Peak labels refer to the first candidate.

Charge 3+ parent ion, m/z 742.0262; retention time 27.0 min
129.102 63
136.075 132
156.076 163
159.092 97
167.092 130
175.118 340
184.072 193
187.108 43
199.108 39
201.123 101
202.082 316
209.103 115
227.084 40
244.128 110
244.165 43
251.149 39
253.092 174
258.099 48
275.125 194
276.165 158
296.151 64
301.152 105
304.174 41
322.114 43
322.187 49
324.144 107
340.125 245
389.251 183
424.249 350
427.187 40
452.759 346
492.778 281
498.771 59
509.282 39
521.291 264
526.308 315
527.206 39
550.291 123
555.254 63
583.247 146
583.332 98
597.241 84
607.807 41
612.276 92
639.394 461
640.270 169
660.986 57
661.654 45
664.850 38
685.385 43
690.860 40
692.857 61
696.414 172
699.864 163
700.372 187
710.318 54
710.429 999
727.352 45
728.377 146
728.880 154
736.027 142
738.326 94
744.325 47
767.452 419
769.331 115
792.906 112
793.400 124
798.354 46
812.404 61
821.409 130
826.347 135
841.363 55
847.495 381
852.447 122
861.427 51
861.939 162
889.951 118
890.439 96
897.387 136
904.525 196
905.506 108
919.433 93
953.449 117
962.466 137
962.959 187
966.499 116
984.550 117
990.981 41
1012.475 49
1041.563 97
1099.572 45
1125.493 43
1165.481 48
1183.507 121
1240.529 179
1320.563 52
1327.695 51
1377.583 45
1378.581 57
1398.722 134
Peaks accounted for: 175.118 y1 +R, 276.165 y2 +T, 389.251 y3 +L, 526.308 y4 +H, 639.394 y5 +L, 710.429 y6 +A, 847.495 y7 +H, 424.249 y7 2+, 984.550 y8 +H, 492.778 y8 2+, 1099.572 y9 +D, 550.291 y9 2+, 607.807 y10 2+ +D, 1327.695 y11 +L, 1398.722 y12 +A, 699.864 y12 2+, 792.906 y13 2+ +W, 861.427 y14 2+ +H, 962.466 y16 2+ +SD, 202.082 b2 +(cam)-SG, 301.152 b3 +V, 640.270 b6 +SDH, 826.347 b7 +W, 897.387 b8 +A, 1125.493 b10 +LD, 1240.529 b11 +D, 1377.583 b12 +H, 509.282 y4-NH3, 690.860 y12-H2O 2+, 953.449 y16-H2O 2+, 184.072 b2-H2O, 612.276 a6, 798.354 a7, 736.027 precursor-H2O 3+, 187.108 VS internal, 209.103 HA internal, 244.128 GVS internal, 251.149 LH internal, 253.092 DH internal, 275.125 HH internal, 296.151 HW-CO internal, 322.114 SDH-H2O internal, 322.187 HAL internal, 324.144 HW internal, 340.125 SDH internal, 159.092 immonium W, 1378.581 b12 iso1
Possible peptides:
1. (cam)-SGVSDHWALDDHHALHLTR - 0.75
2. anything else - 0.25
Precursor neutral mass: 2223.057 Da

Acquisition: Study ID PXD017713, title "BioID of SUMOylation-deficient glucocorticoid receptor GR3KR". Sample: Homo sapiens. Recorded for this sample: strain: Flp-In 293 T-REx; material: cells; genotype: BirA*-GR3KR SUMOylation-deficient glucocorticoid receptor (K277,293,703R), tetracycline-inducible; treatment: vehicle (ethanol); time: 6 h; extract: Strep-Tactin biotin pull-down. Protease used: trypsin. MS/MS on LTQ Orbitrap Elite, fragmentation by HCD.